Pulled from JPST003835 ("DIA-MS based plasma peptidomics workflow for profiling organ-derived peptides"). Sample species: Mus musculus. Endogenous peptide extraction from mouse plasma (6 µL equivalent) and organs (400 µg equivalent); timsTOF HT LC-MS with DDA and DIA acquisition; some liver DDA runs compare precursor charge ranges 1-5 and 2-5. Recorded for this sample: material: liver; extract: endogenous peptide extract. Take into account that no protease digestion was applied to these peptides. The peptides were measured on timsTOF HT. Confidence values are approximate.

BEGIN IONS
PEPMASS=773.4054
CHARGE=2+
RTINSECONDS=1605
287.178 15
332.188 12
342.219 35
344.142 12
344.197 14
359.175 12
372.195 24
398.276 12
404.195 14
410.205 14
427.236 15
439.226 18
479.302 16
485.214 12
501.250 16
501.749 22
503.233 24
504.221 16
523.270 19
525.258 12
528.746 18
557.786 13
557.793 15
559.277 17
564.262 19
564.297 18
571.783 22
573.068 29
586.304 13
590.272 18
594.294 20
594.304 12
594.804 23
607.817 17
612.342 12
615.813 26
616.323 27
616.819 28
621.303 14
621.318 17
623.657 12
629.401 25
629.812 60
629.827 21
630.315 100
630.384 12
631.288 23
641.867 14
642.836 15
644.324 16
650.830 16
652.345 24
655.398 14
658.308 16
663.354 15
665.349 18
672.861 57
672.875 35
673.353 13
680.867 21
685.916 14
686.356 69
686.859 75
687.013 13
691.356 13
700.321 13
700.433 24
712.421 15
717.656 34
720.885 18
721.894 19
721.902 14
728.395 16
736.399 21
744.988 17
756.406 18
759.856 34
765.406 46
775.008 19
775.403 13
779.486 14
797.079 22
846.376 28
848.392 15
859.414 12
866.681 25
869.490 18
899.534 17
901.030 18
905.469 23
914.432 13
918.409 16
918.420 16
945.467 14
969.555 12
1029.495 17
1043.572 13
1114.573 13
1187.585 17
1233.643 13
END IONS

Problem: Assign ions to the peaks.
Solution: {"485.214": "b6-H2O+", "503.233": "b6+", "590.272": "b7+", "594.294": "b14++", "607.817": "y14-NH3++", "616.323": "y14++", "621.303": "b15-NH3++", "629.401": "y7+", "629.812": "b15++", "686.356": "b16++", "686.859": "b16++ isotope", "700.321": "b9-H2O+", "700.433": "y8+", "720.885": "y17-H2O++", "846.376": "b10+", "899.534": "y10+", "1043.572": "y12+", "1187.585": "b14+"}

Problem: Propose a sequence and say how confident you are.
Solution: SGLGGMSGAQAKAAAIVG
Est. probability: 0.99

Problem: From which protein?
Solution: Urocanate hydratase (Uroc1, Q8VC12), residues 247 to 264.

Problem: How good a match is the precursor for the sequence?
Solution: The theoretical value, m/z 773.4063, yields a relative error of -1.2 ppm.